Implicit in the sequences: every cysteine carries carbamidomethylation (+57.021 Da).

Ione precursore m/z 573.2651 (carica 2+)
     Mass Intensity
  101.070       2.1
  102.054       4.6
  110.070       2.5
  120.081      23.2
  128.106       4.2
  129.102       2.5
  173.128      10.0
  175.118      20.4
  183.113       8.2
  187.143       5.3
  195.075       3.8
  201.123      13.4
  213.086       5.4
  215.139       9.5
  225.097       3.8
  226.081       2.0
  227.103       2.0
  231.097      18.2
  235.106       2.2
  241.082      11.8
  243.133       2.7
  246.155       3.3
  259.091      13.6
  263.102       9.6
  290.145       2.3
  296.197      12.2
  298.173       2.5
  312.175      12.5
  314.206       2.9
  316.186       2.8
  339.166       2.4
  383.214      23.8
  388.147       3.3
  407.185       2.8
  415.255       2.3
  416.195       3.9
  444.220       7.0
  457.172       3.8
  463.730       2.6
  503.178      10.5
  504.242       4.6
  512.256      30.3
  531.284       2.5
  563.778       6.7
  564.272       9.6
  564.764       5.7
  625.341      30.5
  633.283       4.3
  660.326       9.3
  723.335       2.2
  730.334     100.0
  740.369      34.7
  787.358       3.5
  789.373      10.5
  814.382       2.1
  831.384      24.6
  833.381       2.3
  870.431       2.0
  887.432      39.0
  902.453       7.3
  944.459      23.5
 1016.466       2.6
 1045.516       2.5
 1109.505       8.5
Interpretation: EEFDLEAHR
Assignment confidence: 99%
PTMs: none
Formula: C49H72N14O18
Calculated mass: 1144.5149 Da
Error: +0.7 ppm
Share of listed intensity explained: 48%
Bonds covered: 7 of 8
Neutral mass: 1144.516 Da
Order not shown by the fragments: none
Labelled peaks: {"a1": 102.054, "H immonium": 110.070, "F immonium": 120.081, "y1": 175.118, "LE-CO internal": 215.139, "a2": 231.097, "FD-CO internal": 235.106, "b2-H2O": 241.082, "LE internal": 243.133, "b2": 259.091, "FD internal": 263.102, "y2": 312.175, "y3": 383.214, "b3-H2O": 388.147, "y7 2+": 444.220, "b4-H2O": 503.178, "y4": 512.256, "y5": 625.341, "y6-NH3": 723.335, "y6": 740.369, "y7": 887.432}

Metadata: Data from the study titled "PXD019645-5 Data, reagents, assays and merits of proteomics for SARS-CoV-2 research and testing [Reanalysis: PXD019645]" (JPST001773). Protein cleavage by trypsin. Run on Orbitrap Fusion Lumos.